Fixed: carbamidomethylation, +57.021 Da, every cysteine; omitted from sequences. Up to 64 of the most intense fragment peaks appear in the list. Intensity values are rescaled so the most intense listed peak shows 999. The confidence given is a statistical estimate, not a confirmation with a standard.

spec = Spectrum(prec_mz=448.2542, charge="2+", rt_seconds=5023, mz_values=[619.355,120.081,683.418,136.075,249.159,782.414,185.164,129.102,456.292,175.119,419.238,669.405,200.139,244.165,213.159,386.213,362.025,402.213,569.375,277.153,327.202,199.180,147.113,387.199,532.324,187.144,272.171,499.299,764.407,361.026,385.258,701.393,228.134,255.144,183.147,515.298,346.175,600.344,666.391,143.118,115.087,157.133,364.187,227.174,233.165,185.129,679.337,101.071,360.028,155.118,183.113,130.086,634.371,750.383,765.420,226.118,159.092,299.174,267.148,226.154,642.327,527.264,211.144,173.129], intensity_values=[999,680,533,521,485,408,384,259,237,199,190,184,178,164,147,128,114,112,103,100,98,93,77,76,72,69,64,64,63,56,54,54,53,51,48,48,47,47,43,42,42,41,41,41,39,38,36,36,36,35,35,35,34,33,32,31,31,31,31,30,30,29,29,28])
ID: IYSLPFR
Probability correct: 0.95
Modified residues: none; Elemental formula: C44H66N10O10; Matched intensity: 49%; Bond coverage: 5 of 6; Precursor neutral mass: 894.494 Da; Order not fixed by the main ion series: P5-F6
Ions assigned:
* 175.119 = y1
* 419.238 = y3
* 532.324 = y4
* 619.355 = y5
* 782.414 = y6
* 277.153 = b2
* 364.187 = b3
* 402.213 = y3-NH3
* 515.298 = y4-NH3
* 764.407 = y6-H2O
* 346.175 = b3-H2O
* 249.159 = a2
* 183.147 = internal LP-CO
* 211.144 = internal LP
* 120.081 = immonium F
* 136.075 = immonium Y

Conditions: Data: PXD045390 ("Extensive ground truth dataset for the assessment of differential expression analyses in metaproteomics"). Peptides were generated by digestion with trypsin. Fragmentation by HCD; spectra measured on Orbitrap Exploris 480.